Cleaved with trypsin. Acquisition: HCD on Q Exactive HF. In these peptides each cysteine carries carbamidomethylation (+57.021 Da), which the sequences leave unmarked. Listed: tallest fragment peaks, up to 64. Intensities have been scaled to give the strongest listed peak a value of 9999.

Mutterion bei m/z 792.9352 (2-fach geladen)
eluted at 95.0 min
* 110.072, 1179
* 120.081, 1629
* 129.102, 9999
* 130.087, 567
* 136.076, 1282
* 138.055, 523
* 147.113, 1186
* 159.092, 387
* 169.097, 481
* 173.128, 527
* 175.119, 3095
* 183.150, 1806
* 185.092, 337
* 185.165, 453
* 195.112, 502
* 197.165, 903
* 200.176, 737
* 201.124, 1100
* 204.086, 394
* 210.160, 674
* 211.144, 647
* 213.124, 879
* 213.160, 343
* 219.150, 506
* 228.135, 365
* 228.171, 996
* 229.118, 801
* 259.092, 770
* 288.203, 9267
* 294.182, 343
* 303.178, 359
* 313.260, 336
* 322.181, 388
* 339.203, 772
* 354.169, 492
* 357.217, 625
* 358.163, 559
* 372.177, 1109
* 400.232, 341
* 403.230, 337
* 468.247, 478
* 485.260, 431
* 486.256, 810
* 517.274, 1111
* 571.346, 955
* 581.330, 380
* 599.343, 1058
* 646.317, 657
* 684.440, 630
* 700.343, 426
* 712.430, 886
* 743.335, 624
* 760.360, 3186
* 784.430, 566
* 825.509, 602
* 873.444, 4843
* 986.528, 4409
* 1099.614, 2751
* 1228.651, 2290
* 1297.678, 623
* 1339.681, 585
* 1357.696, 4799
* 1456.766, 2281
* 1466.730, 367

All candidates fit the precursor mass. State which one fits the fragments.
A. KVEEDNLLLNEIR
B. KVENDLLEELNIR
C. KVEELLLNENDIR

Result: C, KVEELLLNENDIR. Matching b and y ions: 11 for A, 8 for B and 18 for C.

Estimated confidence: 0.99
Peak identities:
y1 +R 175.119
y2 +I 288.203
y3 +D 403.230
y4 +N 517.274
y5 +E 646.317
y6 +N 760.360
y7 +L 873.444
y8 +L 986.528
y9 +L 1099.614
y10 +E 1228.651
y11 +E 1357.696
y12 +V 1456.766
b2 +KV 228.171
b3 +E 357.217
b4 +E 486.256
b5 +L 599.343
b6 +L 712.430
b7 +L 825.509
y6-NH3 743.335
y11-H2O 1339.681
b2-H2O 210.160
b2-NH3 211.144
b3-H2O 339.203
b4-H2O 468.247
b5-H2O 581.330
a2 200.176
a5 571.346
internal VE-CO 201.124
internal LN 228.135
internal VE 229.118
internal EE 259.092
internal EEL-H2O 354.169
internal VEE 358.163
internal EEL 372.177
internal EELL 485.260